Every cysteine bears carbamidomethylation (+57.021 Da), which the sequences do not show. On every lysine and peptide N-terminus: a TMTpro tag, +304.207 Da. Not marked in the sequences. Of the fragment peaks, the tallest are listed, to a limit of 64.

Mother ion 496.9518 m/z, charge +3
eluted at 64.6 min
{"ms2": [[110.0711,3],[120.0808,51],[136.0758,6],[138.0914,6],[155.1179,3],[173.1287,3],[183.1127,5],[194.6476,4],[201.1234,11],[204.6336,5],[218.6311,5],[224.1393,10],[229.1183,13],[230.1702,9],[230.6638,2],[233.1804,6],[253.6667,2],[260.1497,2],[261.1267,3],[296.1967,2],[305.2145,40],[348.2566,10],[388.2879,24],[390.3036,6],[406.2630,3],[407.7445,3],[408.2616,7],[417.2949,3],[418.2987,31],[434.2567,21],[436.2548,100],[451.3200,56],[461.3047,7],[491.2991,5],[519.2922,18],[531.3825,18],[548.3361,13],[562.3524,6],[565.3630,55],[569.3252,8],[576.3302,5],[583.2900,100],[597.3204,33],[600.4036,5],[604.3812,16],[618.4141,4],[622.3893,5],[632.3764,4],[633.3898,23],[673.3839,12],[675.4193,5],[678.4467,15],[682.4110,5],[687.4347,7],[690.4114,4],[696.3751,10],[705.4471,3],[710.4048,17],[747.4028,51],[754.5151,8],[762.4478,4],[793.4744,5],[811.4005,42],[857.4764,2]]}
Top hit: MM[Oxidation]LDLNK
Certainty: very strong, 99%
Mods: oxidation on M2
Chemical formula: C52[13C]14H115N11[15N]4O18S2
Calculated mass: 1487.8337 Da
Intensity explained: 56%
Precursor neutral mass: 1487.834 Da
Identified fragments:
- internal LD-CO, 201.1234
- internal LD, 229.1183
- internal M[Oxidation]L, 261.1267
- whole tag, 305.2145
- a1, 408.2616
- b1, 436.2548
- y1, 451.3200
- b2-CH4SO, 519.2922
- y2-NH3, 548.3361
- y2, 565.3630
- b2, 583.2900
- b3-CH4SO, 632.3764
- y3, 678.4467
- b3, 696.3751
- b4-CH4SO, 747.4028
- y4, 793.4744
- b4, 811.4005

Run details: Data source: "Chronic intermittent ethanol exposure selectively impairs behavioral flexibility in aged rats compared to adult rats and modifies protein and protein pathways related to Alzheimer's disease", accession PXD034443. Origin (species): Rattus norvegicus. The sample: material: hippocampus; time: aged (70 weeks old at start); tmt mix: ethanol gavage and water gavage rats; fraction: 11. The proteins had been digested by trypsin. For these measurements the instrument was Q Exactive HF.